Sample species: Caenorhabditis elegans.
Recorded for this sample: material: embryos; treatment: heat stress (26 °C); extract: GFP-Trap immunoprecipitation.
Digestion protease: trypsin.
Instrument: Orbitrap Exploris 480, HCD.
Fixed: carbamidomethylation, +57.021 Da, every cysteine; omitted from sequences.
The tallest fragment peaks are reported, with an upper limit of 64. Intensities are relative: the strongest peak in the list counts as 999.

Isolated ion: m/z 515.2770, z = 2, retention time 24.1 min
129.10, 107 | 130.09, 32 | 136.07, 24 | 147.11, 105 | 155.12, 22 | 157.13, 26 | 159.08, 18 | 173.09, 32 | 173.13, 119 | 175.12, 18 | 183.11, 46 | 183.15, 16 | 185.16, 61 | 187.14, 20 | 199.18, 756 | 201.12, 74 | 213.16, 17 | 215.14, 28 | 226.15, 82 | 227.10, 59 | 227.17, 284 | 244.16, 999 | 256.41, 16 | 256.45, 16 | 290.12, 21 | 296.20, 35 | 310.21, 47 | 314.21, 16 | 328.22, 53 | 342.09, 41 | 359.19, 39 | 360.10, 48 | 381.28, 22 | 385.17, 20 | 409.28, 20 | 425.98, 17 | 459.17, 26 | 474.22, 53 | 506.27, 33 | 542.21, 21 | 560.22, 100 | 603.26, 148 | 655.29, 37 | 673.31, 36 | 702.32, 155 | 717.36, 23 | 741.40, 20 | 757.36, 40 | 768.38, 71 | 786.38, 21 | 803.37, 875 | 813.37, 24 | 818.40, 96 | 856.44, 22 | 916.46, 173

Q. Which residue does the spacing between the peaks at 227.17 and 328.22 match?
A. The peaks are 101.05 apart, matching threonine (T) with residue mass 101.05.

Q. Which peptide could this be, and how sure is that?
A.
1. ILTVEDDPK | 0.99

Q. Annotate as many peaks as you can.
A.
| m/z | ion |
|---|---|
| 147.11 | y(1) |
| 244.16 | y(2) |
| 359.19 | y(3) |
| 474.22 | y(4) |
| 603.26 | y(5) |
| 702.32 | y(6) |
| 803.37 | y(7) |
| 916.46 | y(8) |
| 227.17 | b(2) |
| 328.22 | b(3) |
| 786.38 | b(7) |
| 129.10 | y(1)-H2O |
| 130.09 | y(1)-NH3 |
| 226.15 | y(2)-H2O |
| 310.21 | b(3)-H2O |
| 409.28 | b(4)-H2O |
| 768.38 | b(7)-H2O |
| 199.18 | a(2) |
| 506.27 | precursor-H2O^2 |
| 173.13 | int. TV-CO |
| 183.11 | int. TV-H2O |
| 187.14 | int. LT-CO |
| 201.12 | int. TV |
| 215.14 | int. LT |
| 342.09 | int. EDD-H2O |
| 360.10 | int. EDD |
| 459.17 | int. VEDD |

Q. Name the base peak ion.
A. m/z 244.16 represents y(2), namely the last 2 residues (PK), charge 1+.